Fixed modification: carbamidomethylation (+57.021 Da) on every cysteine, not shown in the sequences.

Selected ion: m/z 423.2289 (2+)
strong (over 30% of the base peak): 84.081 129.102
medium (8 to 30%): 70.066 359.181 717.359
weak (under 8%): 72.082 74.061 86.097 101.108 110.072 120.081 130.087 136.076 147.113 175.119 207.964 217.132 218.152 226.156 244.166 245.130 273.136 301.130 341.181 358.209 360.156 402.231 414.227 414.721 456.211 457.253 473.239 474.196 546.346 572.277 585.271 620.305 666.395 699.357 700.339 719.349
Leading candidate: KPFDNPK (prob. 99%)
Modified residues: none; Calculated mass: 844.4443 Da; Error: -1.2 ppm; Matched intensity: 83%; Bonds covered: 6 of 6; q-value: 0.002; Specificity: one end was not made by the enzyme
Fragment assignments:
147.113  y1 +K
244.166  y2 +P
358.209  y3 +N
473.239  y4 +D
620.305  y5 +F
717.359  y6 +P
359.181  y6++
226.156  b2 +KP
129.102  y1-H2O
130.087  y1-NH3
341.181  y3-NH3
456.211  y4-NH3
700.339  y6-NH3
585.271  b5-NH3
101.108  a1
414.227  parent-H2O++
414.721  parent-NH3++
360.156  internal PFD
474.196  internal PFDN
70.066  Imm-P
84.081  Imm-K-NH3
120.081  Imm-F

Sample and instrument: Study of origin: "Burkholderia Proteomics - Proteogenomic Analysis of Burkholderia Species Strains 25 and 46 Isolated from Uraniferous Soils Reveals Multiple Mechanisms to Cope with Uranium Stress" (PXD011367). The sample originates from Burkholderia sp. H5.7(2011). Sample details: strain: SRS-46; genome: SAMN08567954; material: cells; treatment: untreated (no uranium); dose: 0 µM uranium; time: 1 day; medium: 4 M medium with 0.04% yeast extract. Protease used: trypsin. Spectrometer: Q Exactive.